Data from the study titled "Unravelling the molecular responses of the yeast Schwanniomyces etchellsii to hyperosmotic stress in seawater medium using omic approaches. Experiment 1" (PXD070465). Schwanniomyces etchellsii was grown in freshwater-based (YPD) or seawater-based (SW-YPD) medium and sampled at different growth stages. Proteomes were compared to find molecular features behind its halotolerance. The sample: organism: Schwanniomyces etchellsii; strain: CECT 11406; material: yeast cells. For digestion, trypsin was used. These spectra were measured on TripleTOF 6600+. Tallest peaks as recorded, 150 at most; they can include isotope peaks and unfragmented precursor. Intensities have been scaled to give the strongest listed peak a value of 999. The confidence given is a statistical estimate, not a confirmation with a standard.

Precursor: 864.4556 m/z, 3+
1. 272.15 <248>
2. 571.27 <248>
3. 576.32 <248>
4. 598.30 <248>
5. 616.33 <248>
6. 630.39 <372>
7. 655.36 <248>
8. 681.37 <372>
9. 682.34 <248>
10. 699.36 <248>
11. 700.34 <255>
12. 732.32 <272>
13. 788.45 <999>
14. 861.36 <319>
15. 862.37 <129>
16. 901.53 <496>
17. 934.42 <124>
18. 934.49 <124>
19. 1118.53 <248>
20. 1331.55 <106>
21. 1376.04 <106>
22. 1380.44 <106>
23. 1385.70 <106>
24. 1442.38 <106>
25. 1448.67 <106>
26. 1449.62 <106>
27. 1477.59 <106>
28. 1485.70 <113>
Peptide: TSLSNITPSGDLFDEIIGTPSSVIK [toss-up, 60%]
Annotated peaks:
m/z 616.33: b6
m/z 630.39: y6
m/z 699.36: b7-18
m/z 700.34: b7-17
m/z 788.45: y8
m/z 901.53: y9
m/z 1448.67: b14